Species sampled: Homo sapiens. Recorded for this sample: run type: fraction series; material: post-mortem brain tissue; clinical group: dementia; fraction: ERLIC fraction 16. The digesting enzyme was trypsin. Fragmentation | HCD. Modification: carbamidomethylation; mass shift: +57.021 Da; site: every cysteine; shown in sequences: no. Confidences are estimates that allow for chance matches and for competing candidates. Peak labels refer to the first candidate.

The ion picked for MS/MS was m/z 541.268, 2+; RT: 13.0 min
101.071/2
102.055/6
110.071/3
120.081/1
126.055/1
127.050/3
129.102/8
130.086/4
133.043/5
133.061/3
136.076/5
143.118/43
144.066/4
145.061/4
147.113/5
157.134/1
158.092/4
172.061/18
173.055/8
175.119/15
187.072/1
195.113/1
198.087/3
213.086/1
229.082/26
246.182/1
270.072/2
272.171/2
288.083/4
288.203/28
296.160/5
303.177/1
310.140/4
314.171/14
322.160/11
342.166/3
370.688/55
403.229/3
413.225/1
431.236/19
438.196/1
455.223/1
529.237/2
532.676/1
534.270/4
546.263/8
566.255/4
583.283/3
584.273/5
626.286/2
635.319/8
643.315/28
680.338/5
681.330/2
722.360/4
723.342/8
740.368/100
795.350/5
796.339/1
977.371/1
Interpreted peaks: 101.071 -> Q immonium, 102.055 -> E immonium, 144.066 -> a1+, 158.092 -> y1-NH3+, 172.061 -> b1+, 175.119 -> y1+, 195.113 -> internal-PP, 213.086 -> internal-PD, 229.082 -> b2+, 303.177 -> y2+, 310.140 -> internal-PPD, 314.171 -> a3+, 322.160 -> y5++, 342.166 -> b3+, 370.688 -> y6++, 413.225 -> y3-H2O+, 431.236 -> y3+, 438.196 -> internal-PPDQ, 529.237 -> y4-NH3+, 546.263 -> y4+, 566.255 -> internal-PPDQQ, 626.286 -> y5-NH3+, 643.315 -> y5+, 722.360 -> y6-H2O+, 723.342 -> y6-NH3+, 740.368 -> y6+
ID: (ac)-EGIPPDQQR 0.99
Mods: acetylation on the N-terminus; Chemical formula: C45H72N14O17; Monoisotopic mass: 1080.5200 Da; Explained intensity: 66%; Observed mass: 1080.521 Da; Residues whose order the peaks leave open: none